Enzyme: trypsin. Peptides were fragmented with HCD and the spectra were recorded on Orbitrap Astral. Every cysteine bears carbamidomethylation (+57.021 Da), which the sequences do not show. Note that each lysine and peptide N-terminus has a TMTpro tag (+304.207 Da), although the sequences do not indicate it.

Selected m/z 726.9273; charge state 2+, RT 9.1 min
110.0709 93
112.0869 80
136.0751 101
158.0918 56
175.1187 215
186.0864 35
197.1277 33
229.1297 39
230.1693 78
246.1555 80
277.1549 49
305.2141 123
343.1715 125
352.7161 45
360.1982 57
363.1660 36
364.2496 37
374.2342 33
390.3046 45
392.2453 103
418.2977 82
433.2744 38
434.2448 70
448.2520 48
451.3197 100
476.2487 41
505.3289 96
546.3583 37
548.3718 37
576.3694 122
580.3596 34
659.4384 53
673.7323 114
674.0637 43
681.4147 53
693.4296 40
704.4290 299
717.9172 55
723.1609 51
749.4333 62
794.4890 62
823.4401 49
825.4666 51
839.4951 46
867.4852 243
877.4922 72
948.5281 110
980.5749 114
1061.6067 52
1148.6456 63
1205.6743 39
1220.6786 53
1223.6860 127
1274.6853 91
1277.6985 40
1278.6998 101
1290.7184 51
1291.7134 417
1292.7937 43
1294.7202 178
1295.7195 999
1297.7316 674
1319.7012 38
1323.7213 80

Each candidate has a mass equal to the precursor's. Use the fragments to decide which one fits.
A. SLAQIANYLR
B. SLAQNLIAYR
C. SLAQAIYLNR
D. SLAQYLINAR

D

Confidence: 99%
Labelled peaks:
175.1187	y1
246.1555	y2
360.1982	y3
749.4333	y6
877.4922	y7
948.5281	y8
1061.6067	y9
392.2453	b1
505.3289	b2
576.3694	b3
704.4290	b4
867.4852	b5
980.5749	b6
158.0918	y1-17
229.1297	y2-17
343.1715	y3-17
364.2496	a1
548.3718	a3
839.4951	a5
717.9172	precursor-18^2
363.1660	AQY internal
476.2487	LAQY internal
112.0869	imm(R-17)
136.0751	imm(Y)
305.2141	tag ion